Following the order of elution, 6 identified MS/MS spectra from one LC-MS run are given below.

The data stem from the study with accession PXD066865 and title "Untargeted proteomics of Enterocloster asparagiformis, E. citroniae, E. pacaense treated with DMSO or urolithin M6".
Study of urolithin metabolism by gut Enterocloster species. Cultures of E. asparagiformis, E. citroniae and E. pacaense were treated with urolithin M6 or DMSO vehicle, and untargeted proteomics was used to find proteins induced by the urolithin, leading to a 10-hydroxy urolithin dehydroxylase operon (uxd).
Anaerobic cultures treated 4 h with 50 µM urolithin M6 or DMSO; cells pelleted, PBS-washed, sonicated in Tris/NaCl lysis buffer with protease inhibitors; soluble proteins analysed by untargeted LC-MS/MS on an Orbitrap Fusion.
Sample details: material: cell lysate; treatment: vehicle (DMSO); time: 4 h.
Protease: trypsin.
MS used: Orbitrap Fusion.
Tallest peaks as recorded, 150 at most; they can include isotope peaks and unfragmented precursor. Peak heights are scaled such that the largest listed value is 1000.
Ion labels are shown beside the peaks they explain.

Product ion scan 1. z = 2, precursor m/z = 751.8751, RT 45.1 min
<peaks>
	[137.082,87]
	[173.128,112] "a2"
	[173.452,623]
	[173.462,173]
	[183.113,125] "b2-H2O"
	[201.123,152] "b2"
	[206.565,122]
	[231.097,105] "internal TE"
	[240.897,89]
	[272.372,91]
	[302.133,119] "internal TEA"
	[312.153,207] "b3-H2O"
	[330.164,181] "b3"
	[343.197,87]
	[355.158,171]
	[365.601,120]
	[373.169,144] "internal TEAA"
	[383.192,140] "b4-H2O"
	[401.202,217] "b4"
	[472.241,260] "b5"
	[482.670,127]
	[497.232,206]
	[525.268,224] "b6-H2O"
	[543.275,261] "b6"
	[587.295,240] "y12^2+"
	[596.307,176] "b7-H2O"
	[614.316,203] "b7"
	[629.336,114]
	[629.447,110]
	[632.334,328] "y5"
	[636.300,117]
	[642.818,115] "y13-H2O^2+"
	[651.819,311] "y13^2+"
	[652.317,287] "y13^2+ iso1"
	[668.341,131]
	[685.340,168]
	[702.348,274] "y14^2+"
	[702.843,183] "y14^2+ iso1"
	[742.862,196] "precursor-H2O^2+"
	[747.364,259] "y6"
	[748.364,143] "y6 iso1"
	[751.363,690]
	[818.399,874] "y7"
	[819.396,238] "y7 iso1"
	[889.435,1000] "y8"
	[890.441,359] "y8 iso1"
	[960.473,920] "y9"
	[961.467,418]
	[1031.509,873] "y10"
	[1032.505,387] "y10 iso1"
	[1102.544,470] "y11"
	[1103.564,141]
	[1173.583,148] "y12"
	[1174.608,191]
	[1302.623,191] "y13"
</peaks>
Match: VTEAAAAAADEAREK
Probability correct: 99%
Modifications: none
Formula: C61H103N19O25
Protein: BMP family protein (WMQ36_10755, A0ABV1D4X5)

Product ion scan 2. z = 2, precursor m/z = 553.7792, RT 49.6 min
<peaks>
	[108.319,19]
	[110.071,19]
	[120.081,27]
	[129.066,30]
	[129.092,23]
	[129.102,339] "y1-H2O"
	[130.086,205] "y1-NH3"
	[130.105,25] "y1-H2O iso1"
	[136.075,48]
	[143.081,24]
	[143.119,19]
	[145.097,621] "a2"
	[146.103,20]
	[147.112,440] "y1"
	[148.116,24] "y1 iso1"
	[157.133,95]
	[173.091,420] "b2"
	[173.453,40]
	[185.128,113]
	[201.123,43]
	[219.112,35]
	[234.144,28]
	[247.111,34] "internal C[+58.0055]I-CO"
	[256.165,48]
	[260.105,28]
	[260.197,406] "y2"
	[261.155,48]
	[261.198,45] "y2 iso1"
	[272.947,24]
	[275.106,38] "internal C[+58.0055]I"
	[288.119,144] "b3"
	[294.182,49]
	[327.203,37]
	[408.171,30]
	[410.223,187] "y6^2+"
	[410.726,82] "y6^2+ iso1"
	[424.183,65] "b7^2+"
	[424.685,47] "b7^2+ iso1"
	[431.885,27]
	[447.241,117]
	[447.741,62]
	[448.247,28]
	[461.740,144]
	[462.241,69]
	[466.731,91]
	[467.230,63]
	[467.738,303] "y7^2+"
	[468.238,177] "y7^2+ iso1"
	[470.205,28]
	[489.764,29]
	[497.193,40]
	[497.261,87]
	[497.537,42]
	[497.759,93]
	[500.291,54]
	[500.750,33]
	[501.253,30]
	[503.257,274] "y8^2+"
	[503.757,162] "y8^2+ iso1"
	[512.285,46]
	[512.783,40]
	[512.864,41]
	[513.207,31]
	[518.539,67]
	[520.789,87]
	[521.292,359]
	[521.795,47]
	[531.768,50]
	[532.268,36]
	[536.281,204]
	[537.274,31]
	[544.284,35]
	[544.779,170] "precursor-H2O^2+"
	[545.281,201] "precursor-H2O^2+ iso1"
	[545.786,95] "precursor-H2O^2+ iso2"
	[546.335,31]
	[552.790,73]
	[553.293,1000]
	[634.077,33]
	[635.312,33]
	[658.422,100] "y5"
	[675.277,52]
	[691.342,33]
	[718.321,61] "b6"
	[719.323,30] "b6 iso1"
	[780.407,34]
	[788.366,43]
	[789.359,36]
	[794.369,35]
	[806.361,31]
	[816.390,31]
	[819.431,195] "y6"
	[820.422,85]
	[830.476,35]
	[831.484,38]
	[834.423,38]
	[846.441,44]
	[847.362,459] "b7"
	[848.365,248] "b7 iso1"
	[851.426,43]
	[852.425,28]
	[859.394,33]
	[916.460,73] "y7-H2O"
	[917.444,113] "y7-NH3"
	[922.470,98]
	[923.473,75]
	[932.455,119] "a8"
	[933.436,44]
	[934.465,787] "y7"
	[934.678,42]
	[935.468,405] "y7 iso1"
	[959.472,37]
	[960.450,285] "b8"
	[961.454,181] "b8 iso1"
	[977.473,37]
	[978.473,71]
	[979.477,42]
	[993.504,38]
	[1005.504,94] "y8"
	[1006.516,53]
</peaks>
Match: TADC[+58.0055]IREIK
Probability correct: 90%

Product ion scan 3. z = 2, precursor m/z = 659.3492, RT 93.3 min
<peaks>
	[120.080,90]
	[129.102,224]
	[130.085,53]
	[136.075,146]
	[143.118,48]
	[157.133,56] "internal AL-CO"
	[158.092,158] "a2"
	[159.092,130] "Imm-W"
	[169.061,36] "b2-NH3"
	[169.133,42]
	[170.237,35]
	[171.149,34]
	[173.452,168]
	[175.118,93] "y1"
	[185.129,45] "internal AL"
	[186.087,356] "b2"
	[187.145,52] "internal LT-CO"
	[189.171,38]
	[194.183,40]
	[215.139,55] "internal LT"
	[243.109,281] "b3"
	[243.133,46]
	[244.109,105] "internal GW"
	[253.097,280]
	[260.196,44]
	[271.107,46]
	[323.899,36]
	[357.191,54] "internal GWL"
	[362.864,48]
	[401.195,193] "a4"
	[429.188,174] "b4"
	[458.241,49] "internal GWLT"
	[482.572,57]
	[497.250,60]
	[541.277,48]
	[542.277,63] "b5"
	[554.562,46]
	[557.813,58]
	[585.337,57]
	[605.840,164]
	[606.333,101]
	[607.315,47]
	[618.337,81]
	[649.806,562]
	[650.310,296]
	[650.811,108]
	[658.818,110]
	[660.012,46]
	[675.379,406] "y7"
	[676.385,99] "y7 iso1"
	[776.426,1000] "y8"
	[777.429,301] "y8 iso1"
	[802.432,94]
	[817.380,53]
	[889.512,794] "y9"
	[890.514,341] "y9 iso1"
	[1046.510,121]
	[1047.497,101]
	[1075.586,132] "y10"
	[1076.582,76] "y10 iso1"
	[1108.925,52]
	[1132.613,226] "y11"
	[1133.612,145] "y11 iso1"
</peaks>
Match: NAGWLTGSTALAR
Probability correct: 99%
Modifications: none
Formula: C57H92N18O18
Protein: Pyrophosphate--fructose 6-phosphate 1-phosphotransferase (pfp, A0A3E2VFB2)

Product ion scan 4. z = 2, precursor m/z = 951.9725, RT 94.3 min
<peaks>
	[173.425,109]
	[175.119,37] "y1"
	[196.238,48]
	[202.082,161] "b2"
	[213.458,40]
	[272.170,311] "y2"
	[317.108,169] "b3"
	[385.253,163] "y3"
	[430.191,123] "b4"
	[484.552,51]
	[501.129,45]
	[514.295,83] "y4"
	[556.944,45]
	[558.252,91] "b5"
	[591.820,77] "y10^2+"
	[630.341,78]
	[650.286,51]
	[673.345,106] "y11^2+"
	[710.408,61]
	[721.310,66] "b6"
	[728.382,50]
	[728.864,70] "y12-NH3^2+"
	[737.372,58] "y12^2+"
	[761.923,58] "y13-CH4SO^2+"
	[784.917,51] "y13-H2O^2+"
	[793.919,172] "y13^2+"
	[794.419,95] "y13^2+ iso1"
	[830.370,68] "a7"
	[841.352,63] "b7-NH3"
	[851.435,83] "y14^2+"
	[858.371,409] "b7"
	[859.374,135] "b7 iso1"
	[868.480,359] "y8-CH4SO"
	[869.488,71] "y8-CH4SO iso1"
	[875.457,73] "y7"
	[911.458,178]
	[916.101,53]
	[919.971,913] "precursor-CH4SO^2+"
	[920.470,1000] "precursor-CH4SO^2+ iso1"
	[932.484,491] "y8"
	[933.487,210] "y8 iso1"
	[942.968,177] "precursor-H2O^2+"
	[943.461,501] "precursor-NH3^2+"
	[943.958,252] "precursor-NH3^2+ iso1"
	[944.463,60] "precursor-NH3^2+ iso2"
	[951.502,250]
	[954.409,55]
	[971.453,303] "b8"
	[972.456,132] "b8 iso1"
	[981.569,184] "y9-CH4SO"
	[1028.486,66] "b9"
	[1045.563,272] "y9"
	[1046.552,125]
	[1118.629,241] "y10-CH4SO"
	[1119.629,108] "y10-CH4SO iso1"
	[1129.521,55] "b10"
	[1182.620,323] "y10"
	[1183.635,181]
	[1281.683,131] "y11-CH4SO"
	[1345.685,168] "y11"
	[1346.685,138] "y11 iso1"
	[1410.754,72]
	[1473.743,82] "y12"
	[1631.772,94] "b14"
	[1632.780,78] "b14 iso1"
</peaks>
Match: NSDIQYHIGTM[Oxidation]IEIPR
Probability correct: 99%
Modifications: oxidation on M11
Formula: C82H131N23O27S

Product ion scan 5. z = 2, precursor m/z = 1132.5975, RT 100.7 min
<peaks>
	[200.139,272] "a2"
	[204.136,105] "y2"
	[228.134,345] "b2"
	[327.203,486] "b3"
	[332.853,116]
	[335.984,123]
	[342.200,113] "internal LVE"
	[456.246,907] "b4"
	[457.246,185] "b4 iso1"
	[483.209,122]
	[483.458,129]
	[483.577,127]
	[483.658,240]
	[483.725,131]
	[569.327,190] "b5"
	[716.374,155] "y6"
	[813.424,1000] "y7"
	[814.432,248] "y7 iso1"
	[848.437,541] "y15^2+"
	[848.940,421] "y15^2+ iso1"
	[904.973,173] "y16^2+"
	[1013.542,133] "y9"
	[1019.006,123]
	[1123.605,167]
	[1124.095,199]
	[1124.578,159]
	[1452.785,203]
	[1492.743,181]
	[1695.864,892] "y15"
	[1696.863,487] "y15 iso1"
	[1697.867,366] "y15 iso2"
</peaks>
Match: NLVEIPVDENKSIPHDFIGK
Probability correct: 90%
Modifications: none
Formula: C102H162N26O32

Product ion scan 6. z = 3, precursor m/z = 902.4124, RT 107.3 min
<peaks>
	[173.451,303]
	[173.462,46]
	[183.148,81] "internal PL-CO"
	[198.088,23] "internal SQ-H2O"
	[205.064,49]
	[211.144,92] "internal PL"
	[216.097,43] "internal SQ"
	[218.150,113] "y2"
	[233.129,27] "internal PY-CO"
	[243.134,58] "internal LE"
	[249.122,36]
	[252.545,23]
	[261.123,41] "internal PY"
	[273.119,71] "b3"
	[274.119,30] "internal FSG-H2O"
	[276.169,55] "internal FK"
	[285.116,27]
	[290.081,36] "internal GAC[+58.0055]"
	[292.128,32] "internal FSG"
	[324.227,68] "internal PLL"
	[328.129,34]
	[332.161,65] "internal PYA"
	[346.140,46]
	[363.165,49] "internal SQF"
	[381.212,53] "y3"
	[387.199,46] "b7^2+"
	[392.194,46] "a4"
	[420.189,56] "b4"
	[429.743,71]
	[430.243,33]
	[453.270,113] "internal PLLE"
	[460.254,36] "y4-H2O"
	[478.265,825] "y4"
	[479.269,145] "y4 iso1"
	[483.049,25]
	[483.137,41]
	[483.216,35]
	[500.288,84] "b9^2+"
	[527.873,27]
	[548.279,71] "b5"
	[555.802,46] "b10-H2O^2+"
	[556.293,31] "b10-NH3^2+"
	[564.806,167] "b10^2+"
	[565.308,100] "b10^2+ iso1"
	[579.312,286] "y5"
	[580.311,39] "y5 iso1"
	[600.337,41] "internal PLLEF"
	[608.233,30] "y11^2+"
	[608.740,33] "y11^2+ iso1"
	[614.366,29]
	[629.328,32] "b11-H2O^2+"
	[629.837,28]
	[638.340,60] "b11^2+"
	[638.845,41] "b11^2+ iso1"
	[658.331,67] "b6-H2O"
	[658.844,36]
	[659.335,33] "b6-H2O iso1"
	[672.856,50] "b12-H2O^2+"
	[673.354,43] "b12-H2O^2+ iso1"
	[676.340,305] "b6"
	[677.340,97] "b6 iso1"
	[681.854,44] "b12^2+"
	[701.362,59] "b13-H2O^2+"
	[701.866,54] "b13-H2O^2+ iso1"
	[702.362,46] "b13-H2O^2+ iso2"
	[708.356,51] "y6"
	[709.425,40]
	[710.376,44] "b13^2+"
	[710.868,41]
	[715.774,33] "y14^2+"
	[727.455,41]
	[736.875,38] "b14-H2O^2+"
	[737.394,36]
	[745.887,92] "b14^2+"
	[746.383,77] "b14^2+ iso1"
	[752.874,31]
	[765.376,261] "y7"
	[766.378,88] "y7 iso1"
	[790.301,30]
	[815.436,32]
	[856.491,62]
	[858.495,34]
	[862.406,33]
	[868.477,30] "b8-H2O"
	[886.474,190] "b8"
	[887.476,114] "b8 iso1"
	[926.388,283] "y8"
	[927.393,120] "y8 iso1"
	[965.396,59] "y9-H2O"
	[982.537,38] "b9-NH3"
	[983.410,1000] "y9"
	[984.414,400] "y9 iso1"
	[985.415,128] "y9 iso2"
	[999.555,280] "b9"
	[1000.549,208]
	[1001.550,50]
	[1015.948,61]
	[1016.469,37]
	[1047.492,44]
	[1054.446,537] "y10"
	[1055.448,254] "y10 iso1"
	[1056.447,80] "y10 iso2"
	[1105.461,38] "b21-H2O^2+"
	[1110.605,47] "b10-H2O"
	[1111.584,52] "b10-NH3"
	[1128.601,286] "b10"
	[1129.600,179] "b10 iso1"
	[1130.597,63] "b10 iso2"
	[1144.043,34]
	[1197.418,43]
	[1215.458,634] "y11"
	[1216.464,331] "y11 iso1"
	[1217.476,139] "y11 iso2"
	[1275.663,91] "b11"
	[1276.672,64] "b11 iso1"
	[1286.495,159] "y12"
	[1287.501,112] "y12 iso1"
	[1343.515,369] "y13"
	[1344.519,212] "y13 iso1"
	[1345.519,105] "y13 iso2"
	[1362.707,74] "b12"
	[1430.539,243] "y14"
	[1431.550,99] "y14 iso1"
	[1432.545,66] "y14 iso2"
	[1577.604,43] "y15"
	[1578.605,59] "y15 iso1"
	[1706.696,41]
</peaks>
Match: GSQFKQPLLEFSGAC[+58.0055]AGC[+58.0055]GETPYAK
Probability correct: 90%